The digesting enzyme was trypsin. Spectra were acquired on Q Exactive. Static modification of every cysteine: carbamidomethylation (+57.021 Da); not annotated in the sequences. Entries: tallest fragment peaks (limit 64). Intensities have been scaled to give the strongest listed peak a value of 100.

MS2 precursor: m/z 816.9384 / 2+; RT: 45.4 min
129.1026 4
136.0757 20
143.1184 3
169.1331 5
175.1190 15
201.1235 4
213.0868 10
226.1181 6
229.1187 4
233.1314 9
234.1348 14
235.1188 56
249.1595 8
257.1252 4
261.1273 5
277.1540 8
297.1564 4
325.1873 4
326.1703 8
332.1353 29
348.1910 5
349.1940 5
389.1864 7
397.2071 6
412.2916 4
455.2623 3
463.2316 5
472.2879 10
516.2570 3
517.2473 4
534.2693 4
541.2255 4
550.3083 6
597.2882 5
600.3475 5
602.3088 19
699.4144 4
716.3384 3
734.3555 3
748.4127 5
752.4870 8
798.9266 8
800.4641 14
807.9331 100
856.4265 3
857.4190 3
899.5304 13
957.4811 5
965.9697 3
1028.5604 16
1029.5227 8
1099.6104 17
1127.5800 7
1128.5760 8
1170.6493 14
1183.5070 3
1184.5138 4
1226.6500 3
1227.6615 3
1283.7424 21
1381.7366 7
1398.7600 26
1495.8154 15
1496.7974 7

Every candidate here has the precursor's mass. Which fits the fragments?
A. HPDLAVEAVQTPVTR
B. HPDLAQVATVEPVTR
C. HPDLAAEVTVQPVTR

C
Match counts for b and y ions: 13 for A, 12 for B and 17 for C.

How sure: secure
Assignments: y(1) 175.1190 | int. VT 201.1235 | int. PD 213.0868 | int. QP 226.1181 | int. DL 229.1187 | b(2) 235.1188 | int. VQP 325.1873 | int. PDL 326.1703 | b(3)-H2O 332.1353 | int. PDLA 397.2071 | y(4)-NH3 455.2623 | b(4) 463.2316 | y(4) 472.2879 | b(5)-H2O 516.2570 | b(5) 534.2693 | y(10)++ 550.3083 | int. PDLAAE 597.2882 | y(5) 600.3475 | y(6) 699.4144 | b(7)-H2O 716.3384 | b(7) 734.3555 | y(14)++ 748.4127 | y(7) 800.4641 | precursor-H2O++ 807.9331 | y(8) 899.5304 | y(10) 1099.6104 | y(11) 1170.6493 | y(12) 1283.7424 | y(13)-NH3 1381.7366 | y(13) 1398.7600 | y(14) 1495.8154